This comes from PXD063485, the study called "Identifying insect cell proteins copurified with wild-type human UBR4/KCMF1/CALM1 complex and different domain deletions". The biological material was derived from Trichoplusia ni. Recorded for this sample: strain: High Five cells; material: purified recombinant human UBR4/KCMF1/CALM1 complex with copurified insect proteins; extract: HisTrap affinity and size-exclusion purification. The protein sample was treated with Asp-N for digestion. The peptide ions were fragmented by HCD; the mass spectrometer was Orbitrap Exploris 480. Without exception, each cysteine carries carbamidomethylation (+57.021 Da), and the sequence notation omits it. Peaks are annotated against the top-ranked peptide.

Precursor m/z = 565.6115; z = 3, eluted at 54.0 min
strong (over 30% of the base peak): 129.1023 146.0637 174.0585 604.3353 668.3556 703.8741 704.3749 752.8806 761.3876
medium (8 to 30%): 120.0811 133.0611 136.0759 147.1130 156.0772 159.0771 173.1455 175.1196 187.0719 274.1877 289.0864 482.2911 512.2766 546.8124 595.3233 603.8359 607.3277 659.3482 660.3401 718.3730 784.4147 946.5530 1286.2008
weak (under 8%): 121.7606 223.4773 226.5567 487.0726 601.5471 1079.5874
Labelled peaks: y1 = 175.1196 | y2 = 274.1877 | y7 2+ = 482.2911 | y8 2+ = 546.8124 | y9 2+ = 603.8359 | y10 2+ = 668.3556 | y11 2+ = 703.8741 | y12 2+ = 761.3876 | b1 = 174.0585 | b2 = 289.0864 | y7-NH3 = 946.5530 | y9-NH3 2+ = 595.3233 | y10-H2O 2+ = 659.3482 | y12-NH3 2+ = 752.8806 | a1 = 146.0637 | int(DA-CO) = 159.0771 | int(DA) = 187.0719 | imm Y = 136.0759 | y9 2+ isotope = 604.3353 | y11 2+ isotope = 704.3749
Proposed peptides:
1. (ac)-MDAENEYEIKRVR - 99%
Molecular formula: C71H115N21O25S | Error: +1.9 ppm | Explained intensity: 72% | Protein match: Kinase suppressor of Ras 2 isoform X1 (LOC113501750, A0A7E5WDL8) | Taxon: Trichoplusia ni | Neutral mass: 1693.813 Da